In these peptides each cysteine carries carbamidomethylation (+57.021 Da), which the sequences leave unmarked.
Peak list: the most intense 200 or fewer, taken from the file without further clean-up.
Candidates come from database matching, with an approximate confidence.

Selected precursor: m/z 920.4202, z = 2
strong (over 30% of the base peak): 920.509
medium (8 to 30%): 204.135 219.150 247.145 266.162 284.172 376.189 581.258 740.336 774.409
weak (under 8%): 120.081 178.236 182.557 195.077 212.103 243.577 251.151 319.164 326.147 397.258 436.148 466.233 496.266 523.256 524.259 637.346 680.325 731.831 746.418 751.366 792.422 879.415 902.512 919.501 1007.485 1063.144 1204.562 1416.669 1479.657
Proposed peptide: VFNPNNM[+15.9949]QQAVDFN[+0.9840]GK (0.95)
Mods: oxidation on M7 and deamidation on N14 | Chemical formula: C79H118N22O27S | Calculated monoisotopic mass: 1838.8257 Da | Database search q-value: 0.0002 | From protein: RNA helicase (LOC113496527, A0A7E5VTW0) | Location: 158-173 | Measured neutral mass: 1838.826 Da | Residues whose order the peaks leave open: V1-F2, P4-M7, G15-K16
Peak assignments: Imm-F = 120.081; y2 = 204.135; internal-NP = 212.103; a2 = 219.150; b2 = 247.145; y3 = 319.164; internal-NPN = 326.147; y4 = 466.233; y5 = 581.258; y6 = 680.325; y13++ = 740.336; y7 = 751.366; y8 = 879.415; y9 = 1007.485; y11-CH4SO = 1204.562; y13 = 1479.657

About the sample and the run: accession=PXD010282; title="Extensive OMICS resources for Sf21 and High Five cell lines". The study's record names Spodoptera frugiperda and Trichoplusia ni. Conditions of this sample: strain: High Five; material: cells; extract: tryptic peptides, high pH reversed-phase prefractionated; method: MaxQuant Andromeda peak list, HCD FTMS. The peptides result from digestion with trypsin. The software merged each recognised isotope cluster into one peak at charge 1.